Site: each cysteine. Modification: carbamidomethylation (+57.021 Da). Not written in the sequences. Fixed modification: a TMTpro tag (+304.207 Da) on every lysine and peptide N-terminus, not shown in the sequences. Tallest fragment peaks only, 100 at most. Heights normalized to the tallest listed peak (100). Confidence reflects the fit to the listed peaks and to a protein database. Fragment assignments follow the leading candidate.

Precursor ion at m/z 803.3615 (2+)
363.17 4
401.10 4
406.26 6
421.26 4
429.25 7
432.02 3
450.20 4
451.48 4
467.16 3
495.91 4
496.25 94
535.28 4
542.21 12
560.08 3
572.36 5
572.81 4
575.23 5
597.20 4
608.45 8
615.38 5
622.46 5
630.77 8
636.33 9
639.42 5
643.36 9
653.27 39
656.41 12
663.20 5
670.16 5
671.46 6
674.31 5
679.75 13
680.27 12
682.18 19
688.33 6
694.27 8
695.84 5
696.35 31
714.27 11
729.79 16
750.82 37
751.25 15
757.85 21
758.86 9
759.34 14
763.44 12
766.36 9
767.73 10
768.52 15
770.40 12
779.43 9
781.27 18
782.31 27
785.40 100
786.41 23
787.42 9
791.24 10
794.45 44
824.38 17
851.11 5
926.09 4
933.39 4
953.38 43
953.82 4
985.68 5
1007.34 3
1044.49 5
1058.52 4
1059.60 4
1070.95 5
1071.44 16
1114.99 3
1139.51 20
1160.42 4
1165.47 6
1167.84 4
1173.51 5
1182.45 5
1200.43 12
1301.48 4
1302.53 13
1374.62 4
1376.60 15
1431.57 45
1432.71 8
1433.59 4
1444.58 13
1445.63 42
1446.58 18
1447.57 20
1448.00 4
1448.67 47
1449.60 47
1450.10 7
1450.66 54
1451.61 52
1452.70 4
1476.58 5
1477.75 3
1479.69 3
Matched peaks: 467.16 = y3; 653.27 = y4; 782.31 = y5; 1071.44 = y7; 1200.43 = y8; 406.26 = b1; 535.28 = b2; 824.38 = b4; 953.38 = b5; 1139.51 = b6; 1302.53 = b7; 1431.57 = b8; 450.20 = y3-NH3; 636.33 = y4-NH3; 1182.45 = y8-H2O; 794.45 = p-H2O(2+); 1432.71 = b8 iso1
Peptide call: TECEEWYER
Chance of being right: 99%
Could also be: none
Modified residues: only the fixed ones
Chemical formula: C63[13C]7H101N15[15N]2O24S
Cleavages seen: 7 of 8
Observed mass: 1604.708 Da

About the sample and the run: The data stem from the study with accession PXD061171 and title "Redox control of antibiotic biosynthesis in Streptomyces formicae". The sample analysed here came from Streptomyces formicae. Conditions of this sample: material: whole-cell biomass; medium: SFM agar; time: 5 days growth. The protease here was trypsin. Data were collected with CID fragmentation on Orbitrap Eclipse. The fragment scans are low resolution (about ±0.5 m/z).